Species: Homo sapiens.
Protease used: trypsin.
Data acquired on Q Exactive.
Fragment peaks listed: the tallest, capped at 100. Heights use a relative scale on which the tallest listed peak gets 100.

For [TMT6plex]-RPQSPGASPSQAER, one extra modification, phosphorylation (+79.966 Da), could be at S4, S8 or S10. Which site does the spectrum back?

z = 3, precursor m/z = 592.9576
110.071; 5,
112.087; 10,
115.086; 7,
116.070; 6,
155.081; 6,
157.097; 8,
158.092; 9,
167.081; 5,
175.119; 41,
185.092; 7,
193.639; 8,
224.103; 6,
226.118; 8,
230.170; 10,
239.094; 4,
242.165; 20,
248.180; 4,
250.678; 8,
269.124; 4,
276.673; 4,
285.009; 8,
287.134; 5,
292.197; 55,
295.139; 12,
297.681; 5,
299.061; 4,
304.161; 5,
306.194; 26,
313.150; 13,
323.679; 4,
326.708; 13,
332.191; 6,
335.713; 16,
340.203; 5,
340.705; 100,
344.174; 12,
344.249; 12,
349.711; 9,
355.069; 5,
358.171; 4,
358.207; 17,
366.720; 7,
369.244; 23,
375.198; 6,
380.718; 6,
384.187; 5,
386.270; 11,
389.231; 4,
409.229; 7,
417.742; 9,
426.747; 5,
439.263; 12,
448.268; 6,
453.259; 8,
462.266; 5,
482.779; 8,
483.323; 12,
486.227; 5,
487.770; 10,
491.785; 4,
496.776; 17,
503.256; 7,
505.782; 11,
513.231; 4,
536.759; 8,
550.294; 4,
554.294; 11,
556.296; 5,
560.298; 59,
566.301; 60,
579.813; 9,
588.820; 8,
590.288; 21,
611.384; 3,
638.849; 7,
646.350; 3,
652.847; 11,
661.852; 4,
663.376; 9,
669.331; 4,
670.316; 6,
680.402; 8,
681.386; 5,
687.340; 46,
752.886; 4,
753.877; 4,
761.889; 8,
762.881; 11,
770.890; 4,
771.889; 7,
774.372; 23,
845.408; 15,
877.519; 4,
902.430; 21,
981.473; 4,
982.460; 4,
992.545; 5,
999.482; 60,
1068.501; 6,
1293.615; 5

The modification is placed on S4, which gives [TMT6plex]-RPQS[Phospho]PGASPSQAER. Supporting ion data: y7 at 774.372, y9 at 902.430 and y10 at 999.482. Fit: S4, not S8. Agreement with y6 at 687.340, y7 at 774.372 and y10 at 999.482 is found for S4 but not for S10.

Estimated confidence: high, 99%
Labelled peaks: {"immonium R-NH3": 112.09, "int PG": 155.08, "int SP-CO": 157.10, "y1-NH3": 158.09, "int SP-H2O": 167.08, "y1": 175.12, "int SP": 185.09, "b1++": 193.64, "int PQ": 226.12, "whole tag": 230.17, "b2++": 242.17, "y2-NH3": 287.13, "int PSQ-H2O": 295.14, "b3-NH3++": 297.68, "y2": 304.16, "b3++": 306.19, "int PSQ": 313.15, "b4-H3PO4++": 340.71, "y6++": 344.17, "y3-NH3": 358.17, "y3": 375.20, "int PSQA": 384.19, "b1": 386.27, "b5-H3PO4++": 389.23, "b6-H3PO4++": 417.74, "b7-H3PO4++": 453.26, "b2": 483.32, "y4-NH3": 486.23, "b8-H3PO4++": 496.78, "y4": 503.26, "int PSQAE": 513.23, "b8-H2O++": 536.76, "prec-H3PO4+++": 560.30, "b10-H3PO4++": 588.82, "y5": 590.29, "b3": 611.38, "b11-H3PO4++": 652.85, "y6-H2O": 669.33, "y6-NH3": 670.32, "b4-H3PO4": 680.40, "y6": 687.34, "b13-H3PO4++": 752.89, "y7": 774.37, "y8": 845.41, "y9": 902.43, "y10-H2O": 981.47, "y10-NH3": 982.46, "b8-H3PO4": 992.55, "y10": 999.48, "y11-H3PO4": 1068.50, "y13-H3PO4": 1293.62}